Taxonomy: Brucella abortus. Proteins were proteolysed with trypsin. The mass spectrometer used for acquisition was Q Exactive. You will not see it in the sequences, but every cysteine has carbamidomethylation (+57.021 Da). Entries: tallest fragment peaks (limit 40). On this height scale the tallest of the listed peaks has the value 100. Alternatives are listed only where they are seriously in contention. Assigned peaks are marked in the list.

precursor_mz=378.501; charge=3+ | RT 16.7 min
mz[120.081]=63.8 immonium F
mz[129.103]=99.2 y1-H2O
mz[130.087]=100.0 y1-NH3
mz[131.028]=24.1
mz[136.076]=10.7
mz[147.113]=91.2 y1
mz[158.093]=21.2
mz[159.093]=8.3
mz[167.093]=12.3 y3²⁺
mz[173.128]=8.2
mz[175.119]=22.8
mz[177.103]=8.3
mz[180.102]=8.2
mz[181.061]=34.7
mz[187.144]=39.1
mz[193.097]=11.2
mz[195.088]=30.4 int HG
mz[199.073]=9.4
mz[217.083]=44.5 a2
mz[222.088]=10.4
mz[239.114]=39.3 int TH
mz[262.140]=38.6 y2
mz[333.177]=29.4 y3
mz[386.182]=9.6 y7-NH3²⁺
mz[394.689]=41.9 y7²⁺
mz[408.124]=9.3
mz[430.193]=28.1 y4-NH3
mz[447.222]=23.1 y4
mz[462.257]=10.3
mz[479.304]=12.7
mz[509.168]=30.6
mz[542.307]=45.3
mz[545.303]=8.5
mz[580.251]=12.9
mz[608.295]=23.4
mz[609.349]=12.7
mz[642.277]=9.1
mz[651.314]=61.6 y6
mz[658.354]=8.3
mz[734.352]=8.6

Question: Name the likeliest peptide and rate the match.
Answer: DETHGFNADK 0.99

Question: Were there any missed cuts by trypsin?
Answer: It has none.

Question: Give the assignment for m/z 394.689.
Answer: m/z 394.689 is y7²⁺: the last 7 residues (HGFNADK), charge 2+.

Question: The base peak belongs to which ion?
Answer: m/z: 130.087 | Ion: y1-NH3 | Description: the last residue (K), charge 1+ after loss of ammonia

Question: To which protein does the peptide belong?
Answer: DNA gyrase subunit B (gyrB, Q57FP6), residues 489 to 498.